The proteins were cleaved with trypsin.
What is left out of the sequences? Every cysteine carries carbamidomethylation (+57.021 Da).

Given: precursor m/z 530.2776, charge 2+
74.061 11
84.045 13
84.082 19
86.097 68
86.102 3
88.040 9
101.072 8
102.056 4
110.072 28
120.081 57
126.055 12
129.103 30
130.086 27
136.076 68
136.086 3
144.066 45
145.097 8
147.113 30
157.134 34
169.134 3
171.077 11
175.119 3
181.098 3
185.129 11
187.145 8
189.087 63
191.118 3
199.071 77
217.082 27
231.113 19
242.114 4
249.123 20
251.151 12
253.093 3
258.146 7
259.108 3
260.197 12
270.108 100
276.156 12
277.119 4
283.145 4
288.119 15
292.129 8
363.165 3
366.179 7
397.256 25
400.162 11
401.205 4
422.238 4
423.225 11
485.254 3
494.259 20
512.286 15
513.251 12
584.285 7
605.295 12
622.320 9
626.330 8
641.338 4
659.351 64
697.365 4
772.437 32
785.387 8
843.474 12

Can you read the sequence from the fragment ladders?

The precursor, m/z 530.2776 with charge state 2+, has neutral mass 1058.541 Da.

y ions: C-terminus first, starting mass water plus a proton (19.018):
y1 147.113: +128.095 = K
y2 260.197: +113.084 = L/I
y3 397.256: +137.059 = H
y4 512.286: +115.030 = D
y5 659.351: +147.065 = F
y6 772.437: +113.086 = L/I
y7 843.474: +71.037 = A
From the final y ion to the whole peptide (MH+): 216.07 = a gap that may be D + T, or E + S (this step gives no order)

From a start of one proton (1.007), the b ions read from the N-terminal end:
b2 217.082: +216.075 = a gap that may be D + T, or E + S (this step gives no order)
b3 288.119: +71.037 = A
b4 401.205: +113.086 = L/I

So far the sequence reads [gap 216.075]ALFDHLK, with masses in place of the unread parts. Each L may be isoleucine.

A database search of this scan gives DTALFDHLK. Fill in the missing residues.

- DT: calculated 216.075, observed 216.075
Total: 1058.540 Da calculated, 1058.541 Da from the precursor.

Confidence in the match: 0.99
Explained peaks:
- 147.113: y1
- 260.197: y2
- 397.256: y3
- 512.286: y4
- 659.351: y5
- 772.437: y6
- 843.474: y7
- 422.238: y7(2+)
- 217.082: b2
- 288.119: b3
- 401.205: b4
- 129.103: y1-18
- 130.086: y1-17
- 641.338: y5-18
- 199.071: b2-18
- 270.108: b3-18
- 88.040: a1
- 189.087: a2
- 157.134: int AL-28
- 185.129: int AL
- 251.151: int HL
- 253.093: int DH
- 366.179: int DHL
- 400.162: int FDH
- 74.061: T immonium
- 84.082: K-17 immonium
- 86.097: L/I immonium
- 110.072: H immonium
- 120.081: F immonium